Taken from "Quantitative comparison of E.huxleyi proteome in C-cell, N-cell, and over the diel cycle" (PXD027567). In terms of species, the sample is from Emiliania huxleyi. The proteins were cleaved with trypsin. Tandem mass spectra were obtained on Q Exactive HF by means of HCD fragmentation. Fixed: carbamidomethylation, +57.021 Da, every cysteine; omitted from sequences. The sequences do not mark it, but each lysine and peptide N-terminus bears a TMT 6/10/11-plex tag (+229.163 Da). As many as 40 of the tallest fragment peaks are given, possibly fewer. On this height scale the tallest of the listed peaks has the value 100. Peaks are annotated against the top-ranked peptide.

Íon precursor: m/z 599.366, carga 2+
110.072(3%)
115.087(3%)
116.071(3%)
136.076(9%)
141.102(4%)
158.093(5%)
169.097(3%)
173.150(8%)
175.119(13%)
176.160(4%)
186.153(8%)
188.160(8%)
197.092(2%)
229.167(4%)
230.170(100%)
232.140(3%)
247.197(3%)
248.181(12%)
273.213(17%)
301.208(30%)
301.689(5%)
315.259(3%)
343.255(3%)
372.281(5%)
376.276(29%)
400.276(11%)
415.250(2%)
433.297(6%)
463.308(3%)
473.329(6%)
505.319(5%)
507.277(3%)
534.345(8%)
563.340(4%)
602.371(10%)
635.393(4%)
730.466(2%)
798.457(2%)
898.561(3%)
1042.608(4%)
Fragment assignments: 376.28 is y1+ +K; 433.30 is y2+ +G; 534.35 is y3+ +T; 635.39 is y4+ +T; 798.46 is y5+ +Y; 301.21 is b1+ +A; 400.28 is b2+ +V; 563.34 is b3+ +Y; 273.21 is a1+; 372.28 is a2+; 136.08 is imm Y; 230.17 is whole tag
Interpretation: AVYTTGK (confidence 99%)
Modifications: only the fixed ones
Monoisotopic mass: 1196.7171 Da
Explained intensity: 63%
Cleavages seen: 6 of 6
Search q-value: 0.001